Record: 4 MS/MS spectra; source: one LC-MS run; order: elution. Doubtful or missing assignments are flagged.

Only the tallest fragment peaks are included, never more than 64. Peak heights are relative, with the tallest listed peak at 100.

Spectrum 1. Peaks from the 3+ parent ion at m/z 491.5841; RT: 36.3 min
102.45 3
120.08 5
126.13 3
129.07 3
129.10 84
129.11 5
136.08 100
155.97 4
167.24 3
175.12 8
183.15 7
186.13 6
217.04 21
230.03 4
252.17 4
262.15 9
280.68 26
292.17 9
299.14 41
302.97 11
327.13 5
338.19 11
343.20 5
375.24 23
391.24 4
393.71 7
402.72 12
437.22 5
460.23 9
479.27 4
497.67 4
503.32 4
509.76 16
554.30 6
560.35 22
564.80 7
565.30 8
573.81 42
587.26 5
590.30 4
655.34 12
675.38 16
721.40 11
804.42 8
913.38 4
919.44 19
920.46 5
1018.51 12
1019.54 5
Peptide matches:
1) YYKVDEN[+0.9840]GKISR, 99%
Mods: deamidation on N7 | Chemical formula: C65H101N17O22 | Theoretical neutral mass: 1471.7307 Da | Bonds covered: 11 of 11 | Source protein: Ubiquitin-ribosomal protein eS31 fusion protein (RPS27A, P62979)
What each peak is: 136.08 immonium Y, 573.81 y10^2+, 299.14 a2, 280.68 y5^2+, 375.24 y3, 560.35 y5, 919.44 y8, 675.38 y6, 509.76 y9^2+, 655.34 y11^2+, 1018.51 y9, 402.72 y7^2+, 338.19 y6^2+, 292.17 int. YK, 262.15 y2, 460.23 y8^2+, 804.42 y7, 565.30 y10-17^2+, 175.12 y1, 564.80 y10-18^2+, 393.71 y7-18^2+, 554.30 b4, 186.13 int. GK, 129.11 immonium R, 327.13 b2, 437.22 b3-18, 343.20 int. KVD, 252.17 y4^2+, 913.38 b7, 503.32 y4

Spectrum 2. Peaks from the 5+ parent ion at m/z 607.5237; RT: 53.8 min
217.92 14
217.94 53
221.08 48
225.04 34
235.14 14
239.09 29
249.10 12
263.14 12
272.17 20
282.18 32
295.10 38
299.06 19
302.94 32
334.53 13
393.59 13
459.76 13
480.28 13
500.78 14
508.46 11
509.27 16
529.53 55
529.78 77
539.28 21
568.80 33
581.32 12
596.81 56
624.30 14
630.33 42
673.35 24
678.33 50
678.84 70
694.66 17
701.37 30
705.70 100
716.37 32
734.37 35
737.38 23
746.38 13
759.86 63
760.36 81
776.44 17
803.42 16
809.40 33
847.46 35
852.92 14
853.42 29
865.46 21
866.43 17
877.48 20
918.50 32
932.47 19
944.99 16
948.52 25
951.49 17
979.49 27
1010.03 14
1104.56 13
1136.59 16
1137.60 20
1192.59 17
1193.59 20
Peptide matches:
1) SLTHPPTIAPEGSRPQGGLPSSKLDSGFAK isolated at M+1, 90%
Mods: none | Chemical formula: C133H214N38O43 | Theoretical neutral mass: 3031.5727 Da | Bonds covered: 11 of 29 | Source protein: Probable helicase senataxin (SETX, Q7Z333)
What each peak is: 705.70 y21^3+, 630.33 y19^3+, 847.46 b8, 734.37 b7, 568.80 y11^2+, 282.18 int. IAP, 716.37 b7-18, 918.50 b9, 673.35 y20^3+, 737.38 y7, 865.46 y26^3+, 1137.60 y11 isotope, 944.99 y19^2+, 1136.59 y11, 509.27 y5, 624.30 y6, 459.76 b9^2+, 746.38 y15^2+, 480.28 int. PPTIA

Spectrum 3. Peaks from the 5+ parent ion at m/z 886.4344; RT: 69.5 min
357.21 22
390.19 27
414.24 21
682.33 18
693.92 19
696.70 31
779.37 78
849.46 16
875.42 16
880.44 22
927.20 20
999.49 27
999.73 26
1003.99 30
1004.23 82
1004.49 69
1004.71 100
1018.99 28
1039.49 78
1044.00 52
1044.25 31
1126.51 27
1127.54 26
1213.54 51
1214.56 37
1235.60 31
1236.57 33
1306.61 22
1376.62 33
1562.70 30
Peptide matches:
1) VGVTGPPDPQVRC[+57.0215]PSVIEFGKYEIHTWYSSPYPQEYSR isolated at M+2, 60%
2) other, 40%
What each peak is: 779.37 y6, 1039.49 y8, 1213.54 y10, 1376.62 y11, 1562.70 y12, 1126.51 y9, 390.19 y6^2+, 357.21 b4, 414.24 b5

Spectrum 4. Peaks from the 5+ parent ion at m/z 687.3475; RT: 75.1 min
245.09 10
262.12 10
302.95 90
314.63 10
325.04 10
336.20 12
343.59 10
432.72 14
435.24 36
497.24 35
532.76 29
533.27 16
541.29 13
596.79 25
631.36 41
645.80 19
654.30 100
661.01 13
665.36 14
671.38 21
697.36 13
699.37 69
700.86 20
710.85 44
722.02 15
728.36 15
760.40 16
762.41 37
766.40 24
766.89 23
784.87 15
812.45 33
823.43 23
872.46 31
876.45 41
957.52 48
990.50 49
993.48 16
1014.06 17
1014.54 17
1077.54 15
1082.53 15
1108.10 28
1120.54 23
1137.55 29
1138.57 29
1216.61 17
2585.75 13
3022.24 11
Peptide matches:
1) KAVDQHNAEAQDIFGKNLNSLFNNMEELIK isolated at M+2, 75%
2) KAVDQHNAEAQDIFGKN[+0.9840]LNSLFNNMEELIK isolated at M+1, 5%
3) KAVDQHNAEAQDIFGKNLN[+0.9840]SLFNNMEELIK isolated at M+1, 5%
A deamidated peptide is hard to tell from a heavier isotope of the unmodified one.
Source protein: Kinesin-like protein KIF11 (KIF11, P52732)
What each peak is under the best match: 654.30 b12^2+, 990.50 y8, 710.85 b13^2+, 631.36 y5, 876.45 y7, 762.41 y6, 497.24 b9^2+, 1138.57 b21-18^2+, 1137.55 y9, 532.76 b10^2+, 596.79 b11^2+, 1120.54 y9-17, 645.80 b12-17^2+, 993.48 b9, 1082.53 b20-17^2+, 432.72 b8^2+, 262.12 int. FN

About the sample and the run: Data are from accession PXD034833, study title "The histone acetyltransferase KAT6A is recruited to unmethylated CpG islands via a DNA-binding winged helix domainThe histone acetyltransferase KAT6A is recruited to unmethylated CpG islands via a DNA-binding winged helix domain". Species: Homo sapiens. Sample conditions: strain: HEK293; material: cells; extract: FLAG immunoprecipitation. Proteins were proteolysed with trypsin. Instrument: Q Exactive HF (fragmentation by HCD).